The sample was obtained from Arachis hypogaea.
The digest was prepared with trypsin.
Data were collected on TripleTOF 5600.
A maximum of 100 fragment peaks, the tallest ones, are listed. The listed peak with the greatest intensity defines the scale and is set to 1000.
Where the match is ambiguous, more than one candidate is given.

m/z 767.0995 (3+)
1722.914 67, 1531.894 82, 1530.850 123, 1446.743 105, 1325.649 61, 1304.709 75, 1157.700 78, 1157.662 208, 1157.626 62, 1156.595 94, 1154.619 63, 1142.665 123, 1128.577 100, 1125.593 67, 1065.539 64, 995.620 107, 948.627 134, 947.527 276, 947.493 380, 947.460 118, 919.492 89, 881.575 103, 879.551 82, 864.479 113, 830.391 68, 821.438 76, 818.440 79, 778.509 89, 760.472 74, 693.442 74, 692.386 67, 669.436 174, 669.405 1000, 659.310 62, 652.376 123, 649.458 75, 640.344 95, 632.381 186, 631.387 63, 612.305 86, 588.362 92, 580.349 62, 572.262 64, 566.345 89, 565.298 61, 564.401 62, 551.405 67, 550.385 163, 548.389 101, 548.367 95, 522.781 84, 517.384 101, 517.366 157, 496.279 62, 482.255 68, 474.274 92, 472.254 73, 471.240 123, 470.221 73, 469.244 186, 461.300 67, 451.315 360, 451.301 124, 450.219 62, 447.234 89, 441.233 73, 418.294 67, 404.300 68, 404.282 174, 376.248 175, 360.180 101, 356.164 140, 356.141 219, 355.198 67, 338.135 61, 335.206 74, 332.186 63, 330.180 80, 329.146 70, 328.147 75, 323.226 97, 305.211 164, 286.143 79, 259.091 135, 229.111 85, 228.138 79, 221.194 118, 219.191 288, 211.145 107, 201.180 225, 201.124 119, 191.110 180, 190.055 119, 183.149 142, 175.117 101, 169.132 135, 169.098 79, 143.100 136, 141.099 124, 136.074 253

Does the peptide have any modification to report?
Yes. To report: an iTRAQ 8-plex tag on the N-terminus and deamidation on N3.

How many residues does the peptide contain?
19 residues.

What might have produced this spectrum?
(itraq8)-VLN(deam)GEEPIFNIVPVIGAGR
Conf.: 0.98

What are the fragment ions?
y1 = 175.117, y7 = 669.405, y7++ = 335.206, y11 = 1142.665, b1 = 404.282, b2 = 517.366, b3 = 632.381, b5 = 818.440, b6 = 947.493, b8 = 1157.626, b9 = 1304.709, y7-NH3 = 652.376, PIFN internal = 472.254, intact tag = 305.211

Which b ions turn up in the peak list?
b1, b2, b3, b5, b6, b8 and b9.